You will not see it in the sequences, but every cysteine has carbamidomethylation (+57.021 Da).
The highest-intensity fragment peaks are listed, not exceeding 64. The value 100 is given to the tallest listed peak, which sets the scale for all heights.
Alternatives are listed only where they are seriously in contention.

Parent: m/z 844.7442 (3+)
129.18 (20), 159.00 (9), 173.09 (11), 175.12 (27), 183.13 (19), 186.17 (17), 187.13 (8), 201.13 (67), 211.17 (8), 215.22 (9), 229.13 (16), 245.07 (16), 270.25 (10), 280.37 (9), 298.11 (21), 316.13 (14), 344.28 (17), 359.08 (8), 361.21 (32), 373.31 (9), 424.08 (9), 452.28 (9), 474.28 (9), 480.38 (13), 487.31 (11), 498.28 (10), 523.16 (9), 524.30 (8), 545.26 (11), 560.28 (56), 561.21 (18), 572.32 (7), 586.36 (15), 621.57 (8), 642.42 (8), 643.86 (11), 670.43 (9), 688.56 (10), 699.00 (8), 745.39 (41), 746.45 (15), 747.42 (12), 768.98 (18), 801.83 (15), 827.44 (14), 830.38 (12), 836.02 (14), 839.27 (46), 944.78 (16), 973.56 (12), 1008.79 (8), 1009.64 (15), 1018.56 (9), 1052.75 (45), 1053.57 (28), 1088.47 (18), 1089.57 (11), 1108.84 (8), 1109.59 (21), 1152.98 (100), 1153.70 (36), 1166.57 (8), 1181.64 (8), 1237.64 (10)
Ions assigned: [(175.12, "y1 +R"), (560.28, "y5"), (745.39, "y7 +GK"), (373.31, "y7^2"), (973.56, "y9 +EV"), (487.31, "y9^2"), (1088.47, "y10 +D"), (688.56, "y13^2 +GMV"), (944.78, "y17^2"), (1052.75, "y19^2 +SE"), (1152.98, "y21^2 +SI"), (768.98, "y21^3"), (801.83, "y22^3 +V"), (229.13, "b2 +EV"), (316.13, "b3 +S"), (670.43, "y6-18"), (827.44, "y8-17"), (211.17, "b2-18"), (298.11, "b3-18"), (498.28, "b5-18"), (836.02, "b15-18^2"), (201.13, "a2"), (545.26, "y15^3 or y10^2"), (561.21, "y5 13C"), (746.45, "y7 13C"), (1089.57, "y10 13C")]
Best candidate: EVSISEVRQEGMVDEVGKPCGAR
Estimated probability: 99%
Molecular formula: C103H174N32O38S2
Precursor error: -0.0 ppm
Bonds covered: 11 of 22
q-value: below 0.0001
Organism: Mycolicibacterium smegmatis
Measured neutral mass: 2531.211 Da

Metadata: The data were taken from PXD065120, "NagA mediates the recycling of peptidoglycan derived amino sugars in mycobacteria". The sample under study is from Mycolicibacterium smegmatis. Experimental condition: material: whole cells; medium: Middlebrook 7H9; time: mid-exponential phase (OD600 0.8); genotype: wild type. Cleaved with trypsin. The spectra were recorded on Orbitrap Fusion. The fragment scans are low resolution (about ±0.5 m/z).